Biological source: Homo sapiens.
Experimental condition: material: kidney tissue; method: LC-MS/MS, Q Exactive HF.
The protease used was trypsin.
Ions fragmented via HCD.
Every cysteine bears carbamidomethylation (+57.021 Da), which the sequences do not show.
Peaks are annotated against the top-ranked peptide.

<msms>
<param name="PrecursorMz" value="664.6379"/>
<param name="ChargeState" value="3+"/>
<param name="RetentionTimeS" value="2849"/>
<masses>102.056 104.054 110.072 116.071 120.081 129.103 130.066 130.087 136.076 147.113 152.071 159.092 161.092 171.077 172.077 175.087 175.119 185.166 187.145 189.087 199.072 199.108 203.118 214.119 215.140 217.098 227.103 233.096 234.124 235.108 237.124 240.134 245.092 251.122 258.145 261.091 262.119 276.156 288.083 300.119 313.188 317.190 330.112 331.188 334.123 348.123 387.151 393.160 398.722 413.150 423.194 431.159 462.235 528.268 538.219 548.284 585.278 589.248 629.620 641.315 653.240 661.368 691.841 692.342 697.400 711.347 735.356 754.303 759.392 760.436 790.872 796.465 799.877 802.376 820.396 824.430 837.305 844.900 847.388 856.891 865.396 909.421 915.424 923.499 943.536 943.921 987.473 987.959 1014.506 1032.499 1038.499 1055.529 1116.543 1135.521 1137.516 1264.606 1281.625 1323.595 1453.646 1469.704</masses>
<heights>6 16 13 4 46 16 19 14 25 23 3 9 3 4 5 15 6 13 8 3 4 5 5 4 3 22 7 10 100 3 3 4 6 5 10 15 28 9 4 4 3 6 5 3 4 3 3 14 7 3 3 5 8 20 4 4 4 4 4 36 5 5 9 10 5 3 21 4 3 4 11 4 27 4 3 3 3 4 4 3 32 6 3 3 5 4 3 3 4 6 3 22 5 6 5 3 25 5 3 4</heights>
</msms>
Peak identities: 102.056 is immonium E | 104.054 is immonium M | 120.081 is immonium F | 129.103 is y1-H2O | 130.087 is y1-NH3 | 147.113 is y1 | 159.092 is immonium W | 161.092 is internal ST-CO | 171.077 is internal ST-H2O | 189.087 is internal ST | 199.108 is internal TP | 227.103 is internal PE | 233.096 is internal ME-CO | 234.124 is a2 | 245.092 is b2-NH3 | 258.145 is y2-H2O | 261.091 is internal ME | 262.119 is b2 | 276.156 is y2 | 330.112 is internal MES-H2O | 348.123 is internal MES | 393.160 is b3 | 462.235 is y3 | 528.268 is y8^2+ | 641.315 is y10^2+ | 691.841 is y11^2+ | 692.342 is y11^2+ isotope | 735.356 is y12^2+ | 790.872 is y13-H2O^2+ | 799.877 is y13^2+ | 802.376 is y6 | 856.891 is y14-NH3^2+ | 865.396 is y14^2+ | 1038.499 is y8-NH3 | 1055.529 is y8 | 1264.606 is y10-NH3 | 1281.625 is y10 | 1469.704 is y12
Suggested sequence: NFMESTPEPRPNEWEK selected as M+1
Confidence: highly likely, 90%
Modified residues: none
Elemental formula: C87H127N23O29S
Calculated mass: 1989.8891 Da
Share of listed intensity explained: 64%
Species: Homo sapiens
Order not fixed by the main ion series: N1-F2, P7-E8, P9-R10, P11-E13